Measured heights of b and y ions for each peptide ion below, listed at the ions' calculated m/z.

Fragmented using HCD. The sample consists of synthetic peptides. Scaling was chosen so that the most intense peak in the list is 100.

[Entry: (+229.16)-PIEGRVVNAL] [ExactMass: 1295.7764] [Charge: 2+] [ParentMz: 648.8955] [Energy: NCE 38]
m/e;INTENSITY (%);label
132.1019;13;y1
203.1390;17;y2
317.1819;6;y3
327.2230;5;b1
391.7397;54;b5²⁺
440.3070;47;b2
441.2740;8;b6²⁺
485.7876;10;y9²⁺
490.8082;16;b7²⁺
547.8296;53;b8²⁺
569.3496;100;b3
583.3481;31;b9²⁺
626.3711;14;b4
671.4199;3;y6
728.4413;59;y7
857.4839;21;y8
970.5680;17;y9
1094.6520;4;b8
$$$$

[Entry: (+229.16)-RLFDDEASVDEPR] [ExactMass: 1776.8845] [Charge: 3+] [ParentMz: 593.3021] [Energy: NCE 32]
m/e;INTENSITY (%);label
175.1190;11;y1
193.6393;2;b1²⁺
250.1813;1;b2²⁺
272.1717;100;y2
323.7155;2;b3²⁺
381.2290;39;b4²⁺
386.2713;2;b1
401.2143;22;y3
438.7425;65;b5²⁺
503.2638;18;b6²⁺
516.2413;11;y4
538.7823;12;b7²⁺
582.2983;18;b8²⁺
615.3097;7;y5
631.8326;6;b9²⁺
689.3460;97;b10²⁺
702.3417;15;y6
753.8673;60;b11²⁺
761.4507;3;b4
773.3788;11;y7
876.4777;3;b5
902.4214;18;y8
1005.5203;3;b6
1017.4484;12;y9
1076.5574;3;b7
1163.5895;3;b8
1377.6848;2;b10
$$$$

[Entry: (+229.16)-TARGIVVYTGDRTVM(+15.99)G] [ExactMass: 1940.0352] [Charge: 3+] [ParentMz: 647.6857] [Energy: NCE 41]
m/e;INTENSITY (%);label
223.0747;19;y2
279.6817;42;b3²⁺
308.1924;23;b4²⁺
331.2179;15;b1
364.7345;29;b5²⁺
402.2550;11;b2
414.2687;45;b6²⁺
463.8029;54;b7²⁺
545.3345;41;b8²⁺
579.2919;6;y5
595.8584;35;b9²⁺
615.3776;8;b4
624.3691;19;b10²⁺
681.8826;100;b11²⁺
728.4617;11;b5
827.5300;20;b6
926.5984;13;b7
1015.4513;11;y9
1114.5198;5;y10
$$$$

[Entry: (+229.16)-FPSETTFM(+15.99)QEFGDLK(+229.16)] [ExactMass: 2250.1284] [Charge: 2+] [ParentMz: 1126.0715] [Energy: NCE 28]
m/e;INTENSITY (%);label
376.2757;33;y1
377.2386;100;b1
489.3598;100;y2
661.4082;22;y4
690.3660;11;b4
791.4137;11;b5
808.4766;22;y5
937.9558;44;y14²⁺
$$$$

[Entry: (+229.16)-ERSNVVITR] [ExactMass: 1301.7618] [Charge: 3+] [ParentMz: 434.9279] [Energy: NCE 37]
m/e;INTENSITY (%);label
175.1190;100;y1
258.1606;21;b2²⁺
276.1666;27;y2
358.6981;27;b4²⁺
359.2128;17;b1
389.2507;88;y3
394.7349;26;y7²⁺
408.2323;44;b5²⁺
457.7665;75;b6²⁺
472.7854;12;y8²⁺
488.3191;91;y4
514.3085;27;b7²⁺
564.8323;19;b8²⁺
587.3875;21;y5
602.3459;6;b3
701.4304;13;y6
716.3889;8;b4
788.4625;29;y7
815.4573;17;b5
914.5257;21;b6
$$$$

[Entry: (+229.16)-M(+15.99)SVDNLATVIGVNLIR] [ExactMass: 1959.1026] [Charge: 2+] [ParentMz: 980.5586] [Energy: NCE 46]
m/e;INTENSITY (%);label
175.1190;100;y1
288.2030;14;y2
377.2056;10;b1
401.2871;11;y3
464.2376;10;b2
515.3300;12;y4
563.3060;5;b3
671.4199;15;y6
678.3330;8;b4
784.5040;11;y7
792.3759;23;b5
883.5724;15;y8
905.4600;5;b6
976.4971;1;b7
984.6201;9;y9
1055.6571;11;y10
1077.5448;3;b8
1168.7412;6;y11
1282.7842;26;y12
1397.8110;3;y13
1496.8795;7;y14
1583.9115;4;y15
$$$$

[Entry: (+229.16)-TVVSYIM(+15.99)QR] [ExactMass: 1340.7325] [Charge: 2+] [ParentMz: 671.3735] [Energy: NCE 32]
m/e;INTENSITY (%);label
175.1190;51;y1
303.1775;17;y2
331.2179;52;b1
430.2863;48;b2
529.3547;51;b3
563.2970;2;y4
616.3867;60;b4
726.3604;4;y5
779.4501;100;b5
813.3923;16;y6
892.5341;75;b6
912.4608;17;y7
1011.5292;17;y8
1039.5696;14;b7
1167.6282;5;b8
$$$$